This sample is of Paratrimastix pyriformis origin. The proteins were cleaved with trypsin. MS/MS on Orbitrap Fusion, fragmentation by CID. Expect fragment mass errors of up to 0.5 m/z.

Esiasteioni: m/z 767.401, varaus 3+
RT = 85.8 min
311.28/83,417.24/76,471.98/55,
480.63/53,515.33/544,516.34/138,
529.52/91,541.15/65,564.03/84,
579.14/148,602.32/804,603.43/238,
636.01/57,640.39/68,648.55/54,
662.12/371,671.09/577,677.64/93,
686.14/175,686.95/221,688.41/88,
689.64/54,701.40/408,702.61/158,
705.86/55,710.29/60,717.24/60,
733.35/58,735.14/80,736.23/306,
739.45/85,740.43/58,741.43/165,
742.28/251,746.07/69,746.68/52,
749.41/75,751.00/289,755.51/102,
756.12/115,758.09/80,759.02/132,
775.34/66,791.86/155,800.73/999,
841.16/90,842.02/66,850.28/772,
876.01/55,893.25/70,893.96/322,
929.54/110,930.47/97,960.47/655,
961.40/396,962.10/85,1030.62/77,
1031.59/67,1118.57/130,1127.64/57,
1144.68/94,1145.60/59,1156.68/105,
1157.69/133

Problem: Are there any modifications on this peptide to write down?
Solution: Yes, a TMT 6/10/11-plex tag on the N-terminus and carbamidomethylation on C2.

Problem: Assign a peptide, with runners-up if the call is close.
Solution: [+229.1629]-LC[+57.0215]NASGQPVNTEVVSPATAR (very strong, 99%)

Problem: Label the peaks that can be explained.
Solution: 800.73 = b13^2 | 602.32 = y6 | 850.28 = b14^2 | 960.47 = b7 | 671.09 = y13^2 | 515.33 = y5 | 701.40 = y7 | 961.40 = b7 M+1 | 751.00 = b12^2 | 603.43 = y6 M+1 | 516.34 = y5 M+1 | 929.54 = y9 | 1156.68 = b9 | 1144.68 = y11 | 529.52 = b8^2 | 841.16 = b14-H2O^2 | 688.41 = b4 | 564.03 = y11-H2O^2 | 735.14 = y14^2 | 1030.62 = y10 | 775.34 = b5 | 1145.60 = y11 M+1 | 636.01 = b10^2

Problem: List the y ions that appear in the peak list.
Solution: y5, y6, y7, y9, y10, y11, y13 and y14.

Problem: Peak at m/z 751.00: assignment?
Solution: m/z 751.00 is labelled b12^2, which refers to the first 12 residues (LCNASGQPVNTE), charge 2+.

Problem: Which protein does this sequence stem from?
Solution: Uncharacterized protein (PAPYR_9701, A0ABQ8U9D9), residues 474 to 493.

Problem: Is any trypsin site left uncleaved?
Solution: Missed cleavages: none.